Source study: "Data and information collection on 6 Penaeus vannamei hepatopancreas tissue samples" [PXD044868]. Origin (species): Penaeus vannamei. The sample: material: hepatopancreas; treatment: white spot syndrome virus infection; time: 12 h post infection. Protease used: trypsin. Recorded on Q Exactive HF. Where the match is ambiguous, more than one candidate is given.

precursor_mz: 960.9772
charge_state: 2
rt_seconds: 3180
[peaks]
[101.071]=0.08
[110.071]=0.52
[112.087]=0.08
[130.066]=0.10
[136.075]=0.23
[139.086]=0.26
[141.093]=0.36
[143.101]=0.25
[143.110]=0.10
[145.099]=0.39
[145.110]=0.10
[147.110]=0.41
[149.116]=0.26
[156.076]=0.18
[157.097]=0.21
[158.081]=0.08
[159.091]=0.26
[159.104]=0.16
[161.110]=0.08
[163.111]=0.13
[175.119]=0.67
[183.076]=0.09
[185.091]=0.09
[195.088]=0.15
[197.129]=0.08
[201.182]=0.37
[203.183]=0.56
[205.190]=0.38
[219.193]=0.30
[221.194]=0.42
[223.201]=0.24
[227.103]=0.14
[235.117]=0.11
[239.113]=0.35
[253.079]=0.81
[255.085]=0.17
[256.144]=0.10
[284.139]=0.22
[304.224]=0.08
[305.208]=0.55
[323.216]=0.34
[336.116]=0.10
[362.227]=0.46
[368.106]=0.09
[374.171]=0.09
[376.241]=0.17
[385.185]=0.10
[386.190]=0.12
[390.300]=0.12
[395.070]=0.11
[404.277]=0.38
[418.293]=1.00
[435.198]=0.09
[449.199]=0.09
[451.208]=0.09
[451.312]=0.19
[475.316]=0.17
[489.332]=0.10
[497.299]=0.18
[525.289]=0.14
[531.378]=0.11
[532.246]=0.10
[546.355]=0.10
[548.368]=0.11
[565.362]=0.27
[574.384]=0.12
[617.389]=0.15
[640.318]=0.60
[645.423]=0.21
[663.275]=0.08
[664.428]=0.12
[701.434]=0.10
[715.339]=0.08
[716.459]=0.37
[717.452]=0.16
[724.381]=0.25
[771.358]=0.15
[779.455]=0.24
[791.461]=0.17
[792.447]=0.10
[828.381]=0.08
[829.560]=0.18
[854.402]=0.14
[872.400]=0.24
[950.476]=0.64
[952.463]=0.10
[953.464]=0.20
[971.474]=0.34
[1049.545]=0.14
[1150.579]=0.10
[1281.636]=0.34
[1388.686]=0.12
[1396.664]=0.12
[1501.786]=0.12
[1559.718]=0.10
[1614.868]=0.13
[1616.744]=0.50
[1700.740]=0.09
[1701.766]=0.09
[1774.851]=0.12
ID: [+304.2054]-GYDMTVPEFSAMIR
How sure: confident
Other candidates: none
Formula: C78[13C]7H133N20[15N]O25S2 | Mass error: -1.5 ppm | Intensity explained: 25% | Cleavages seen: 8 of 13 | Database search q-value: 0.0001 | From protein: DUF885 domain-containing protein (C7M84_006195, A0A423TFI1) | Position in protein: 351-364 | Species: Penaeus vannamei | Measured neutral mass: 1919.940 Da | Specificity: one end was not made by the enzyme | Stretches of unproven order: P7-E8, F9-I13
Labelled peaks:
  175.12 y1
  950.48 y8
  640.32 b3
  362.23 b1
  1281.64 y11
  971.47 b6
  724.38 y6
  872.40 b5
  136.08 immonium Y
  953.46 b6-H2O
  497.30 a2
  771.36 b4
  1049.55 y9
  854.40 b5-H2O
  525.29 b2
  1396.66 y12
  952.46 p-NH3++
  1559.72 y13
  1150.58 y10
  374.17 PEF internal
  112.09 immonium R-NH3
  663.28 PEFSAM internal